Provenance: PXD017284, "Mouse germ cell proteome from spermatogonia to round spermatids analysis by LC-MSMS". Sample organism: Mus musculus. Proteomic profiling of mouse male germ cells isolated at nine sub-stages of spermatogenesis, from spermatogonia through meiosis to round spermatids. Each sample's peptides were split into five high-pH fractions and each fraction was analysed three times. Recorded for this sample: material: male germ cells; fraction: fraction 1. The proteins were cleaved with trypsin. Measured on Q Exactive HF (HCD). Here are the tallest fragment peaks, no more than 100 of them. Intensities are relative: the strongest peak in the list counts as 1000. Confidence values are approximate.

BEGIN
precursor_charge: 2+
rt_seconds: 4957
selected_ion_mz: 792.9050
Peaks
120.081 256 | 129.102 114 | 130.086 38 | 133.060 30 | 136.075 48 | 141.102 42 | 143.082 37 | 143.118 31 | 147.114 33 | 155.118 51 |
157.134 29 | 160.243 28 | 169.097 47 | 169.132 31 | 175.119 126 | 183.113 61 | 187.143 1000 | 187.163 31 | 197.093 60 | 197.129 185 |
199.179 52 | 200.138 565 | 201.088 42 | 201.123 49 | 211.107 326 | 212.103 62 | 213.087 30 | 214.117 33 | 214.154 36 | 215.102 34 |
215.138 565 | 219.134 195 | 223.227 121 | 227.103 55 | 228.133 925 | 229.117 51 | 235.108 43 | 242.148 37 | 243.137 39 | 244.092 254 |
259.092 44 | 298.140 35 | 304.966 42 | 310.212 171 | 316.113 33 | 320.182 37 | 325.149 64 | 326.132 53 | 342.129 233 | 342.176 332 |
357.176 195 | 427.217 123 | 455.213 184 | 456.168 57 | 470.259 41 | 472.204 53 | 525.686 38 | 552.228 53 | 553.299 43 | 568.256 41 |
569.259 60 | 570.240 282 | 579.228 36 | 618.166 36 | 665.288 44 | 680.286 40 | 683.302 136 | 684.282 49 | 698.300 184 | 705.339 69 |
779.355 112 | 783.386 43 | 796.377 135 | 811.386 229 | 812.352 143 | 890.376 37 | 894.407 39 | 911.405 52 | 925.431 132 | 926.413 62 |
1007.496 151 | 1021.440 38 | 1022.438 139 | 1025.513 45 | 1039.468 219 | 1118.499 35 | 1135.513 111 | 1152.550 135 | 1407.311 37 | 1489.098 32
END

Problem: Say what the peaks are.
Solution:
y2 +IS	219.134
y3 +T	320.182
b2 +NL	228.133
b3 +N	342.176
b6 +PED	683.302
b7 +I	796.377
b8 +D	911.405
b9 +Q	1039.468
b10 +L	1152.550
y2-18	201.123
b2-17	211.107
b3-17	325.149
b6-18	665.288
b7-17	779.355
b9-17	1022.438
b10-17	1135.513
a2	200.138
int. PED	342.129
int. IDQ	357.176
int. PEDI	455.213
int. NPED	456.168
int. IDQL	470.259
int. DIDQ	472.204
int. PEDID	570.240
int. PEDIDQ	698.300

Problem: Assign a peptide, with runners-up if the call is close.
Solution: NLNPEDIDQLITIS
Confidence: 0.99
Lower-ranked matches: n/a